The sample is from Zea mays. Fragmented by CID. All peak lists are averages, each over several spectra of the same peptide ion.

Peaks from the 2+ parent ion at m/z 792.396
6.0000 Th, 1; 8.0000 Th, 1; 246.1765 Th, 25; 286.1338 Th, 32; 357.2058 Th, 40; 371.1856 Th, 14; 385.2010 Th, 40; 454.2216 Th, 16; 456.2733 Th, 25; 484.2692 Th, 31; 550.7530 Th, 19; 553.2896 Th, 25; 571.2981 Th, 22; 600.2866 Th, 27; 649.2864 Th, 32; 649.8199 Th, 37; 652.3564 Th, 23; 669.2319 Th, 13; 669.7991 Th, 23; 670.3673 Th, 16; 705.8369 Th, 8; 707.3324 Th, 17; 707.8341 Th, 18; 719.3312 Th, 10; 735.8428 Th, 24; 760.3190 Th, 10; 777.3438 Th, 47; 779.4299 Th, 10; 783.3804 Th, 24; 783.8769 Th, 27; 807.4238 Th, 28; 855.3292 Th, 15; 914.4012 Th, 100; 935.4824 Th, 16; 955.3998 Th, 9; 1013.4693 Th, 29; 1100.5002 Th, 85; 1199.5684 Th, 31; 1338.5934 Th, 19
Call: LGDVVSVHQC[Carbamidomethyl]QDVK
Estimated probability: 99%
Elemental formula: C66H110N20O23S; Calculated monoisotopic mass: 1582.7773 Da; Bond coverage: 11 of 13
Marked peaks: 246.18 is y2 | 286.13 is b3 | 357.21 is a4 | 371.19 is internal-GDVV | 385.20 is b4 | 456.27 is a5 | 484.27 is b5 | 550.75 is y9++ | 553.29 is b6-H2O | 571.30 is b6 | 600.29 is y10++ | 649.29 is y5 | 649.82 is y11++ | 652.36 is b7-H2O | 669.80 is b12++ | 670.37 is b7 | 707.33 is y12++ | 707.83 is y12++ M+1 | 719.33 is b13++ | 735.84 is y13++ | 760.32 is y6-NH3 | 777.34 is y6 | 779.43 is a8 | 783.38 is p-H2O++ | 783.88 is p-NH3++ | 807.42 is b8 | 914.40 is y7 | 935.48 is b9 | 1013.47 is y8 | 1100.50 is y9 | 1199.57 is y10 | 1338.59 is b12